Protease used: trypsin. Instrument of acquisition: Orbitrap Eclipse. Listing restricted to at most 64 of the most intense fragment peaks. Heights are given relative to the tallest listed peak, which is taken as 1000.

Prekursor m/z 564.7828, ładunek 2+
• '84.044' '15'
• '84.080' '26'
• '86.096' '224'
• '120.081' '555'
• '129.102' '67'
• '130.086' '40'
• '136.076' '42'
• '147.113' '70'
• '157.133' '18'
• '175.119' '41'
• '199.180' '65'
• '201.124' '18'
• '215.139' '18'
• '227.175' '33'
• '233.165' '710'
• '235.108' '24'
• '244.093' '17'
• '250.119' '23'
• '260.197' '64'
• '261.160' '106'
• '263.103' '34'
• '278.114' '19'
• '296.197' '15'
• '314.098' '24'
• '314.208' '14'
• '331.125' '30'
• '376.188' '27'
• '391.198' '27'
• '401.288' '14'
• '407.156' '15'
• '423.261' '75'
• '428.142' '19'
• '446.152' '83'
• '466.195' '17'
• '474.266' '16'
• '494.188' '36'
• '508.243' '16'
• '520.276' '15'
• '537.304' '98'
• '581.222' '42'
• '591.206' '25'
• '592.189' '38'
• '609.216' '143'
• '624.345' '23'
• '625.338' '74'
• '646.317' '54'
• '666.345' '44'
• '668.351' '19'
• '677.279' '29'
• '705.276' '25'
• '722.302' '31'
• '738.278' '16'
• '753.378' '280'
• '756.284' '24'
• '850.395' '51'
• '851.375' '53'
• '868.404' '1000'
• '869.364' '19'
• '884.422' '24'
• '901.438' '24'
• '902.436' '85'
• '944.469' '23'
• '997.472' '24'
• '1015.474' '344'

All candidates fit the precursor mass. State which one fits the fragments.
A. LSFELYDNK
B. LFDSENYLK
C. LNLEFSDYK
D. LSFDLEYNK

Option B.

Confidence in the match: almost certain
Identified fragments: 868.404 y7, 233.165 a2, 120.081 Imm-F, 1015.474 y8, 753.378 y6, 86.096 Imm-L/I, 261.160 b2, 537.304 y4, 446.152 internal DSEN, 423.261 y3, 147.113 y1, 129.102 y1-H2O, 260.197 y2, 851.375 y7-NH3, 850.395 y7-H2O, 666.345 y5, 136.076 Imm-Y, 130.086 y1-NH3, 494.188 internal SENY, 263.103 internal FD, 331.125 internal SEN, 376.188 b3, 391.198 internal NYL, 84.080 Imm-K-NH3, 997.472 y8-H2O, 235.108 internal FD-CO, 250.119 internal NY-CO, 869.364 b7, 278.114 internal NY, 244.093 internal EN, 508.243 y8++, 407.156 internal ENY, 520.276 y4-NH3, 84.044 Imm-E-H2O